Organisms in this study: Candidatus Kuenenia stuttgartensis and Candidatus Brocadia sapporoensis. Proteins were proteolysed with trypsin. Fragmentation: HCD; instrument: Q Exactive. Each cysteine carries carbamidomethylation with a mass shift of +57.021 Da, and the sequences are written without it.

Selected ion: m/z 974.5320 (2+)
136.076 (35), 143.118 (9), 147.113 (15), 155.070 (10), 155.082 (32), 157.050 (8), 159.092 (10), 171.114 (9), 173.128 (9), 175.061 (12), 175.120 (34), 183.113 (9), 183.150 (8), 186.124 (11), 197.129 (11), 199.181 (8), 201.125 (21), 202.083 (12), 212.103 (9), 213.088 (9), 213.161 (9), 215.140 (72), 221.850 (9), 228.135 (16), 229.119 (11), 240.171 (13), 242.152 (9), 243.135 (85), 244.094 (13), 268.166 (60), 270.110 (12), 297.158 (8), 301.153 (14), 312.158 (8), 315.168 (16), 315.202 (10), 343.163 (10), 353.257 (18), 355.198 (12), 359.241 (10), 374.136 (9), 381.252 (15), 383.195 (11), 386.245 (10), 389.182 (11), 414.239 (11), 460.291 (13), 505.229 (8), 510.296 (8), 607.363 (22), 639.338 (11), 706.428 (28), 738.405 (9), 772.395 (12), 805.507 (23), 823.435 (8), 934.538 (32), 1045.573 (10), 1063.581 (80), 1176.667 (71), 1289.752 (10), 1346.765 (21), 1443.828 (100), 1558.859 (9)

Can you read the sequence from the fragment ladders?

The precursor ion at m/z 974.5320 carries charge 2+, so its neutral mass is 1947.049 Da.

From the C-terminus, the y series, with water plus one proton (19.018) as its origin:
y1 175.120: +156.102 = R
y3 359.241: +184.121 = perhaps A + L/I (order unknown)
y4 460.291: +101.050 = T
y5 607.363: +147.072 = F
y6 706.428: +99.065 = V
y7 805.507: +99.079 = V
y8 934.538: +129.031 = E
y9 1063.581: +129.043 = E
y10 1176.667: +113.086 = L/I
y11 1289.752: +113.085 = L/I
y12 1346.765: +57.013 = G
y13 1443.828: +97.063 = P
y14 1558.859: +115.031 = D
From the last y ion to the intact peptide (MH+): 389.20 = unidentified residues

Take a proton (1.007) as the start and read the b series from the N-terminus:
b2 243.135: +242.128 = perhaps E + L/I, or K + N (order unknown)
b4 505.229: +262.094 = perhaps D + F, or M + M (order unknown)
b? 772.395: +267.166 = unidentified residues

Joining the ladders at b 243.135 and y 1558.859: 147.07 = F

Partial sequence: {242.128}FDPGLLEEVVFT{184.121}R. Leu and Ile weigh the same, so both are written L.

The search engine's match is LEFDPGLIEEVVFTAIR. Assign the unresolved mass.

LE weighs 242.127, for the gap of 242.128.
AI weighs 184.121, for the gap of 184.121.
Whole peptide: calculated 1947.035 Da, measured 1947.049.

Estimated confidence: very high
Fragment annotation: 1443.828 y13, 243.135 b2, 1063.581 y9, 215.140 a2, 1176.667 y10, 268.166 internal PGL, 175.120 y1, 155.082 internal PG, 934.538 y8, 706.428 y6, 805.507 y7, 607.363 y5, 1346.765 y12, 201.125 internal EV-CO, 381.252 internal PGLI, 460.291 y4, 772.395 b7, 270.110 internal DPG, 639.338 internal PGLIEE, 229.119 internal EV, 383.195 internal DPGL, 1289.752 y11, 359.241 y3, 1045.573 y9-H2O, 213.088 internal DP, 143.118 internal GL-CO, 1558.859 y14, 171.114 internal GL, 510.296 internal PGLIE, 505.229 b4